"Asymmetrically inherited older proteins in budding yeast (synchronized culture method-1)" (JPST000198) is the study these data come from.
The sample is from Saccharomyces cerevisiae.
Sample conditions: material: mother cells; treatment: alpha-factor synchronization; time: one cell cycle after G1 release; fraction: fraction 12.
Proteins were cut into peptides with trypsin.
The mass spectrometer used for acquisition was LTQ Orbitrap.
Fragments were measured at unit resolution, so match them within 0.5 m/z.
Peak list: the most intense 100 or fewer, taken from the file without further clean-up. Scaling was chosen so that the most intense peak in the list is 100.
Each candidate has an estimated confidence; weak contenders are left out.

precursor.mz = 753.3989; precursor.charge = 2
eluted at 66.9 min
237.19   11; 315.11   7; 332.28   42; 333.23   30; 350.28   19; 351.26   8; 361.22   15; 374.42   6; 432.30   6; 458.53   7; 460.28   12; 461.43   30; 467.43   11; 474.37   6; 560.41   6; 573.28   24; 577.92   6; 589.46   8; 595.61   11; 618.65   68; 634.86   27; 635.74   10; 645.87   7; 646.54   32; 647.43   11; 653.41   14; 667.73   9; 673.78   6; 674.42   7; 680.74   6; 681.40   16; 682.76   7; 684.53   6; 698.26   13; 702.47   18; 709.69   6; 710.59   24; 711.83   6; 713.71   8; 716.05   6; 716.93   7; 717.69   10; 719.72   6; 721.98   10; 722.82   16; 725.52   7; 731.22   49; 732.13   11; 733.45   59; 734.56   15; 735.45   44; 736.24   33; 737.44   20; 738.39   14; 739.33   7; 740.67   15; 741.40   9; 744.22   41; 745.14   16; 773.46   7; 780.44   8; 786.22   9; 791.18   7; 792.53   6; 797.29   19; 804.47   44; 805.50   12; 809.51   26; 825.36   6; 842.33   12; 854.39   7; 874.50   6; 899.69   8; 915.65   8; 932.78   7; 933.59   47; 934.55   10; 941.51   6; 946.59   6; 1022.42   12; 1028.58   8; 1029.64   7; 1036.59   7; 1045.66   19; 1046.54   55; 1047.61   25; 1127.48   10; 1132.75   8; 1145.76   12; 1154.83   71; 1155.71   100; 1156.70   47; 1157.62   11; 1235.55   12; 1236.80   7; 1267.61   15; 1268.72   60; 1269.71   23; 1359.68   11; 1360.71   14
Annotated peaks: 374.42 = y3 | 461.43 = y4 | 589.46 = y5 | 646.54 = y6 | 733.45 = y7 | 804.47 = y8 | 933.59 = y9 | 467.43 = y9++ | 1046.54 = y10 | 1145.76 = y11 | 361.22 = b4 | 460.28 = b5 | 573.28 = b6 | 702.47 = b7 | 773.46 = b8 | 1045.66 = b11 | 1132.75 = b12 | 1359.68 = b14 | 684.53 = b7-H2O | 899.69 = b10-H2O | 432.30 = a5 | 674.42 = a7 | 744.22 = parent-H2O++ | 647.43 = y6 isotope | 734.56 = y7 isotope | 805.50 = y8 isotope | 934.55 = y9 isotope | 1047.61 = y10 isotope
Best candidate: VGGFVLEASGQSNLK, 99%
Modified residues: none; Molecular formula: C66H108N18O22; Bonds covered: 10 of 14; From protein: Aldehyde dehydrogenase [NAD(P)+] 1 (ALD2, P47771); Residues: 249-263; Protein's organism: Saccharomyces cerevisiae; Precursor neutral mass: 1504.783 Da; Order taken from the database: V1-F4, N13-L14